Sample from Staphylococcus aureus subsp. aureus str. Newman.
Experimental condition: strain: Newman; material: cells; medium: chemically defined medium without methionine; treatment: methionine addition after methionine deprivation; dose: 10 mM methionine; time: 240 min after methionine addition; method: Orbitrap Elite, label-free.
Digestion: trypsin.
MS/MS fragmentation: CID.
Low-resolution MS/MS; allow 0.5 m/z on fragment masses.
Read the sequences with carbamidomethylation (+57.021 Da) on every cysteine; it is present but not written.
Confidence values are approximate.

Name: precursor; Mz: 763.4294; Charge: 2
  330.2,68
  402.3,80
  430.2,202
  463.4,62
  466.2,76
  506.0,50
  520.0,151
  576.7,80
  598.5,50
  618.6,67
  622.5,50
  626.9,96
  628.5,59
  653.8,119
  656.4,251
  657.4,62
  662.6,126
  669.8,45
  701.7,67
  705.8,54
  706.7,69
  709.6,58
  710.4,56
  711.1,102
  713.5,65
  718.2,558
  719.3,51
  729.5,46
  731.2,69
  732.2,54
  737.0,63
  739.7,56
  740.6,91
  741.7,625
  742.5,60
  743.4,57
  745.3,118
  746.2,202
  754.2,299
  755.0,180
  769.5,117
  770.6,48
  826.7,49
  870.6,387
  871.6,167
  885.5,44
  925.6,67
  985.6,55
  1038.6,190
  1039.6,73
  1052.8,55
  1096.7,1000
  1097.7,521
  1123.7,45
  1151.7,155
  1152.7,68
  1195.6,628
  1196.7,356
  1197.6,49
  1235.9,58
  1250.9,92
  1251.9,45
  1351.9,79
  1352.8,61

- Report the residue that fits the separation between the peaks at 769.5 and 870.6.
  Subtraction gives 101.1, which matches the residue mass of threonine (T) (101.0).

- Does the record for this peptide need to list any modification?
  None.

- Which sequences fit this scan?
  LCRPETPAIIVTR
Confidence in the match: 99%

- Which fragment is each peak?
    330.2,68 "?"
  402.3,80 "a3"
  430.2,202 "b3"
  463.4,62 "?"
  466.2,76 "?"
  506.0,50 "?"
  520.0,151 "b9++"
  576.7,80 "b10++"
  598.5,50 "?"
  618.6,67 "?"
  622.5,50 "?"
  626.9,96 "y11++"
  628.5,59 "a5"
  653.8,119 "?"
  656.4,251 "b5"
  657.4,62 "b5 13C"
  662.6,126 "?"
  669.8,45 "?"
  701.7,67 "?"
  705.8,54 "?"
  706.7,69 "?"
  709.6,58 "?"
  710.4,56 "?"
  711.1,102 "?"
  713.5,65 "?"
  718.2,558 "?"
  719.3,51 "?"
  729.5,46 "?"
  731.2,69 "?"
  732.2,54 "?"
  737.0,63 "?"
  739.7,56 "?"
  740.6,91 "?"
  741.7,625 "?"
  742.5,60 "?"
  743.4,57 "?"
  745.3,118 "?"
  746.2,202 "?"
  754.2,299 "?"
  755.0,180 "?"
  769.5,117 "y7"
  770.6,48 "y7 13C"
  826.7,49 "?"
  870.6,387 "y8"
  871.6,167 "y8 13C"
  885.5,44 "?"
  925.6,67 "b8"
  985.6,55 "?"
  1038.6,190 "b9"
  1039.6,73 "b9 13C"
  1052.8,55 "?"
  1096.7,1000 "y10"
  1097.7,521 "y10 13C"
  1123.7,45 "a10"
  1151.7,155 "b10"
  1152.7,68 "b10 13C"
  1195.6,628 "?"
  1196.7,356 "?"
  1197.6,49 "?"
  1235.9,58 "?"
  1250.9,92 "b11"
  1251.9,45 "b11 13C"
  1351.9,79 "b12"
  1352.8,61 "b12 13C"

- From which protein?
  HPr kinase/phosphorylase (hprK, A6QF68), residues 76 to 88.

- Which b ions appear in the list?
  b3, b5, b8, b9, b10, b11 and b12.

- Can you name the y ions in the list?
  y7, y8, y10 and y11.